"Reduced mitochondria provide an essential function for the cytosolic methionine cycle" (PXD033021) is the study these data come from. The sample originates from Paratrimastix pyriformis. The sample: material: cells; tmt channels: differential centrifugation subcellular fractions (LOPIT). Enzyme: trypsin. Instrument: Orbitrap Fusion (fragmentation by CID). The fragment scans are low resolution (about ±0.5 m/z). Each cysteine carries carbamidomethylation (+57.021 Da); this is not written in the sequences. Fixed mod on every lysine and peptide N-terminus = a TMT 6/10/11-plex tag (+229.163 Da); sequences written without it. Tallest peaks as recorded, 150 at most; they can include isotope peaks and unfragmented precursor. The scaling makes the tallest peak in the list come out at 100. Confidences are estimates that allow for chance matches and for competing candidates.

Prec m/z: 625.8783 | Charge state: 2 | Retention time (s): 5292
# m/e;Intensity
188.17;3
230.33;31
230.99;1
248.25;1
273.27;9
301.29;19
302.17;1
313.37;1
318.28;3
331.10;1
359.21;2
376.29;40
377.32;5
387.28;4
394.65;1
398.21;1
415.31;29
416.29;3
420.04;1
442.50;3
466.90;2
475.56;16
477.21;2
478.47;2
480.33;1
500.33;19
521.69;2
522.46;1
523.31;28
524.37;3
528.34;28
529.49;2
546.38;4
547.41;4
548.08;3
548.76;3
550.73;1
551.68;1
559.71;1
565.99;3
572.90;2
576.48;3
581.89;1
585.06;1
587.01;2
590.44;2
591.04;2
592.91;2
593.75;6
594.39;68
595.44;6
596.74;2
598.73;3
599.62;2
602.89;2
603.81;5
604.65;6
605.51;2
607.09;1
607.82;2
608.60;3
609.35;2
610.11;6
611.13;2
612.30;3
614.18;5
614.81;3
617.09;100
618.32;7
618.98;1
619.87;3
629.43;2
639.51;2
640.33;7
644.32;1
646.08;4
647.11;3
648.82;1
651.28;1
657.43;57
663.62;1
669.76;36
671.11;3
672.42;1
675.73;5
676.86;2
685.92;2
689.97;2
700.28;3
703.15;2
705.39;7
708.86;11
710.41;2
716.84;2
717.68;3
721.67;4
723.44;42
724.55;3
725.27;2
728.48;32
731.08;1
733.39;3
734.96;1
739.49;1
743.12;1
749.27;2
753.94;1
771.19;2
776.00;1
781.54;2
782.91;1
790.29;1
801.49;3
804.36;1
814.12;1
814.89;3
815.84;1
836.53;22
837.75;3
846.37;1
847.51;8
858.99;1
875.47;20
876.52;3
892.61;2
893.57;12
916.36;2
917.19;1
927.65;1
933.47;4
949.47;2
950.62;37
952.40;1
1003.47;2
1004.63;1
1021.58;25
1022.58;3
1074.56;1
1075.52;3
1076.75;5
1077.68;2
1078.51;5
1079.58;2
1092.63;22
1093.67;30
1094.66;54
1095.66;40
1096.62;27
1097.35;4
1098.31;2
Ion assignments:
  376.29 y1
  523.31 y2
  594.39 y3
  723.44 y4
  836.53 y5
  950.62 y6
  301.29 b1
  415.31 b2
  528.34 b3
  657.43 b4
  728.48 b5
  875.47 b6
  576.48 y3-H2O
  705.39 y4-H2O
  640.33 b4-NH3
  273.27 a1
  387.28 a2
  500.33 a3
  629.43 a4
  847.51 a6
  617.09 prec-H2O²⁺
  377.32 y1 iso1
  416.29 b2 iso1
  524.37 y2 iso1
  529.49 b3 iso1
  595.44 y3 iso1
  724.55 y4 iso1
  876.52 b6 iso1
Interpretation: ANLEAFK, very high
Bonds covered: 6 of 6 | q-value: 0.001 | Protein match: Nedd8 conjugating enzyme (PAPYR_7503, A0ABQ8UCY5) | Observed mass: 1249.742 Da | Order taken from the database: none